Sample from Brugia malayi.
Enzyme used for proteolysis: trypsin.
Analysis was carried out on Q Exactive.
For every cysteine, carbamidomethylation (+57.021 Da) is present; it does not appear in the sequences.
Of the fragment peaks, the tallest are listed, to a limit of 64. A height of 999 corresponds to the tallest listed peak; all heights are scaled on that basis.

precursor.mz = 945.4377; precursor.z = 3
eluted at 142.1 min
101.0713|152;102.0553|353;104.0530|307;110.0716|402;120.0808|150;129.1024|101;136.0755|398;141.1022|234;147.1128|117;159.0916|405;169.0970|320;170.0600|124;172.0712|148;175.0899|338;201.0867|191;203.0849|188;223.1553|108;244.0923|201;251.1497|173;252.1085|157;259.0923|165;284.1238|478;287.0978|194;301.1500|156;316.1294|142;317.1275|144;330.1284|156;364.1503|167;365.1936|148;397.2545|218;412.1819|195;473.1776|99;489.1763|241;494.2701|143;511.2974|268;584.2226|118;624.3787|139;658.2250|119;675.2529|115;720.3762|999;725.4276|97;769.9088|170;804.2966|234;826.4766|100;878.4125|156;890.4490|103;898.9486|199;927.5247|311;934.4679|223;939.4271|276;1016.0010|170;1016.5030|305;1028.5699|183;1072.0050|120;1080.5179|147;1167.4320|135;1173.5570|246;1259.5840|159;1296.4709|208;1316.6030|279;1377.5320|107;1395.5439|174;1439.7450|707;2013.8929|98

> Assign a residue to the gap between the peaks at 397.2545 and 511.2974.
The two peaks differ by 114.0429; this matches asparagine (N), residue mass 114.0429.

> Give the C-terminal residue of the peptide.
K = lysine.

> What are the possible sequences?
MANGDWEYAEEVPADQTTTTINHLK 99%

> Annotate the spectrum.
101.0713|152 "imm Q";102.0553|353 "imm E";104.0530|307 "imm M";110.0716|402 "imm H";120.0808|150 "?";129.1024|101 "y1-H2O";136.0755|398 "imm Y";141.1022|234 "int. PA-CO";147.1128|117 "y1";159.0916|405 "imm W";169.0970|320 "int. PA";170.0600|124 "?";172.0712|148 "int. NG";175.0899|338 "a2";201.0867|191 "int. AE";203.0849|188 "b2";223.1553|108 "int. HL-CO";244.0923|201 "int. DQ";251.1497|173 "int. HL";252.1085|157 "int. NH";259.0923|165 "int. EE";284.1238|478 "int. PAD";287.0978|194 "int. NGD";301.1500|156 "?";316.1294|142 "int. WE";317.1275|144 "b3";330.1284|156 "int. AEE";364.1503|167 "int. EYA";365.1936|148 "int. INH";397.2545|218 "y3";412.1819|195 "int. PADQ";473.1776|99 "int. NGDW";489.1763|241 "b5";494.2701|143 "y4-NH3";511.2974|268 "y4";584.2226|118 "?";624.3787|139 "y5";658.2250|119 "b6-NH3";675.2529|115 "b6";720.3762|999 "y13^2+";725.4276|97 "y6";769.9088|170 "y14^2+";804.2966|234 "b7";826.4766|100 "y7";878.4125|156 "?";890.4490|103 "y16-NH3^2+";898.9486|199 "y16^2+";927.5247|311 "y8";934.4679|223 "y17^2+";939.4271|276 "p-H2O^3+";1016.0010|170 "y18^2+";1016.5030|305 "y18^2+ 13C";1028.5699|183 "y9";1072.0050|120 "y19-NH3^2+";1080.5179|147 "y19^2+";1167.4320|135 "b10";1173.5570|246 "y20^2+";1259.5840|159 "y22^2+";1296.4709|208 "b11";1316.6030|279 "y23^2+";1377.5320|107 "b12-H2O";1395.5439|174 "b12";1439.7450|707 "y13";2013.8929|98 "?"